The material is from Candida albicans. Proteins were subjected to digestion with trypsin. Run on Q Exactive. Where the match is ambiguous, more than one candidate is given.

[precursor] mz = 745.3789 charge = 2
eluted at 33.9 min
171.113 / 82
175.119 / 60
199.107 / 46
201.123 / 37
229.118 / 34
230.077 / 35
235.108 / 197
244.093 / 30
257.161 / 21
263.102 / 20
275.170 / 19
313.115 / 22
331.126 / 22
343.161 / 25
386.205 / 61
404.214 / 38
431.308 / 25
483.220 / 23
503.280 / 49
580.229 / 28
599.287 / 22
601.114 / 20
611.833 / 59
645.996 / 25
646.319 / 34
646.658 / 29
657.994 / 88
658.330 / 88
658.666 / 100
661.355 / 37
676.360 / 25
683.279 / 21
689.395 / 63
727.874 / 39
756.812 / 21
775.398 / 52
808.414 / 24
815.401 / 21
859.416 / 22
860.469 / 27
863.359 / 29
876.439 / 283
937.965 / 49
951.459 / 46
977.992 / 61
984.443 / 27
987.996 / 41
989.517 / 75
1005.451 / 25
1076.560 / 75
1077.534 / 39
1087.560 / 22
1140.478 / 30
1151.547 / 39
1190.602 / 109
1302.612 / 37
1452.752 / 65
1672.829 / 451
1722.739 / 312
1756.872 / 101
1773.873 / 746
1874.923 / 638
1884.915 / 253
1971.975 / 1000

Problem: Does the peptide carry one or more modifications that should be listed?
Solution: No reportable modification.

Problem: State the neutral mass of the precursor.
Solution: M = (m/z − 1.00728) × 2 = 1488.743 Da.

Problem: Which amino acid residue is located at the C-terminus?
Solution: Lysine (K).

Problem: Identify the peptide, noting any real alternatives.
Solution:
  GIENSITNSAVEQK, probability 0.99

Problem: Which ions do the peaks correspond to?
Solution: 275.17 (y2) | 404.21 (y3) | 503.28 (y4) | 661.36 (y6) | 775.40 (y7) | 876.44 (y8) | 989.52 (y9) | 1076.56 (y10) | 1190.60 (y11) | 171.11 (b2) | 257.16 (y2-H2O) | 386.21 (y3-H2O) | 859.42 (y8-NH3) | 1302.61 (y12-NH3) | 483.22 (b5-H2O)
Another precursor seems to contribute: DFPTTGYTEVRYDEEKKR (3+, m/z 745.36): 175.12 (y1) | 263.10 (b2) | 431.31 (y3) | 689.40 (y5) | 1452.75 (y11) | 1672.83 (y13) | 1773.87 (y14) | 1874.92 (y15) | 1971.98 (y16)